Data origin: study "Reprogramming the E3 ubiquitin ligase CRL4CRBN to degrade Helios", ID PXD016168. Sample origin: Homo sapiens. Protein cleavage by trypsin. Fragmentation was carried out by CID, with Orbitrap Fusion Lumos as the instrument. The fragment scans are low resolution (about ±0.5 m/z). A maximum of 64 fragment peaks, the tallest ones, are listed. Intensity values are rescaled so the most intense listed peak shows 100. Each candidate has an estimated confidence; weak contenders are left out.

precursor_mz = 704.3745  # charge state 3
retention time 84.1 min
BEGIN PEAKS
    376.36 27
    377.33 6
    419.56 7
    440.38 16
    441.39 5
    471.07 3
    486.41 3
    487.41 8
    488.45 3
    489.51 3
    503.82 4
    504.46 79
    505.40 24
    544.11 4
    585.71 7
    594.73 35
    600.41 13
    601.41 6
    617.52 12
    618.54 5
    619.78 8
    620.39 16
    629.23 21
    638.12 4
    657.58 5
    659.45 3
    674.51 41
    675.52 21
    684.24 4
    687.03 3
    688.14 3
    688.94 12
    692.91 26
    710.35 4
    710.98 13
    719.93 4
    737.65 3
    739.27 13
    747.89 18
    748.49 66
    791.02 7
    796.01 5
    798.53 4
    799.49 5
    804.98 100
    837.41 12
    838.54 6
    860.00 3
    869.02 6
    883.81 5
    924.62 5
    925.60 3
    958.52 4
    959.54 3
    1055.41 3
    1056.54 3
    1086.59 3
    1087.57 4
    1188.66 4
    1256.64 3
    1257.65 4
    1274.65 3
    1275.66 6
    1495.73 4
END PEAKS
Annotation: 376.36 y1, 377.33 y1+i, 440.38 b2, 441.39 b2+i, 486.41 y2-18, 487.41 y2-17, 488.45 y2-17+i, 504.46 y2, 505.40 y2+i, 594.73 b8(2+), 600.41 b3, 601.41 b3+i, 617.52 y3, 618.54 y3+i, 638.12 b9(2+), 674.51 y4, 675.52 y4+i, 747.89 b11(2+), 798.53 b5, 837.41 y5, 838.54 y5+i, 924.62 y6, 925.60 y6+i, 958.52 b6, 959.54 b6+i, 1086.59 b7, 1256.64 b9-18, 1257.65 b9-17, 1274.65 b9
Top hit: (+229.16)-PIC(+57.02)PTC(+57.02)QTSYGIQK(+229.16) (0.99)
Modified residues: a TMT 6/10/11-plex tag on the N-terminus, carbamidomethylation on C3, carbamidomethylation on C6 and a TMT 6/10/11-plex tag on K14 | Calculated mass: 2110.0957 Da | Explained intensity: 49% | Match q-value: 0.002 | Source protein: E3 ubiquitin-protein ligase DTX3L (DTX3L, Q8TDB6) | Location: 594-607 | Species: Homo sapiens | Residues whose order the peaks leave open: P1-I2, P4-T5